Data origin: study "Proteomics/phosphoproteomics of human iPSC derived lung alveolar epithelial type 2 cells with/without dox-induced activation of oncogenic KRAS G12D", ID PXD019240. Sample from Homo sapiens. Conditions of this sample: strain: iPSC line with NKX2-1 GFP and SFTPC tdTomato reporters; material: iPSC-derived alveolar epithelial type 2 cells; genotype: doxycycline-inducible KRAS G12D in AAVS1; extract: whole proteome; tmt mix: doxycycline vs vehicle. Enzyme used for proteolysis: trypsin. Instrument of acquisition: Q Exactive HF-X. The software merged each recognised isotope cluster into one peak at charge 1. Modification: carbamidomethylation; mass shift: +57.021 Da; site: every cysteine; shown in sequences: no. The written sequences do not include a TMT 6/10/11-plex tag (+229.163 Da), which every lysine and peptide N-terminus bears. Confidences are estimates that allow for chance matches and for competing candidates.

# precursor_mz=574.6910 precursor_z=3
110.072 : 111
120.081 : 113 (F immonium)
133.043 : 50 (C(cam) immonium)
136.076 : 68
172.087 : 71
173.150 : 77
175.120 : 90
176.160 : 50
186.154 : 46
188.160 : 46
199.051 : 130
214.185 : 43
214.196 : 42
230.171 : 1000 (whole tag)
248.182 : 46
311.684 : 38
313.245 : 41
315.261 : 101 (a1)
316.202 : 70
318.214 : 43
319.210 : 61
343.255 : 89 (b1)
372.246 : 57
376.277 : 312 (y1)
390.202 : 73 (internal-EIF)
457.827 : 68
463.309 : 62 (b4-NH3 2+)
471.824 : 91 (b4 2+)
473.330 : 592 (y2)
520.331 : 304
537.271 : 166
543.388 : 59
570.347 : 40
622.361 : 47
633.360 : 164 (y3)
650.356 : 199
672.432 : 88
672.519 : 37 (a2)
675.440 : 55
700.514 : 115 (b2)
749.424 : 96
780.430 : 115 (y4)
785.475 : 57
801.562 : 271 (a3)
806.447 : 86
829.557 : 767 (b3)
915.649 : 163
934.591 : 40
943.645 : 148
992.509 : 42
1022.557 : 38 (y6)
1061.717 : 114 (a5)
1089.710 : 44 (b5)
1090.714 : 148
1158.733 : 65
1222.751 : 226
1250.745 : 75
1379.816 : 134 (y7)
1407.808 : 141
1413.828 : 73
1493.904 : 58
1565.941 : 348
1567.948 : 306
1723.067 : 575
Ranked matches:
1) IKEIFCPK - almost certain, 99%
Modified residues: only the fixed ones
Chemical formula: C72[13C]12H139N14[15N]3O18S
Precursor mass error: -0.4 ppm
Matched intensity: 47%
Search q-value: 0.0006
Protein: DNA (cytosine-5)-methyltransferase 1 (DNMT1, P26358)
Position in protein: 996-1003
Organism: Homo sapiens
Stretches of unproven order: none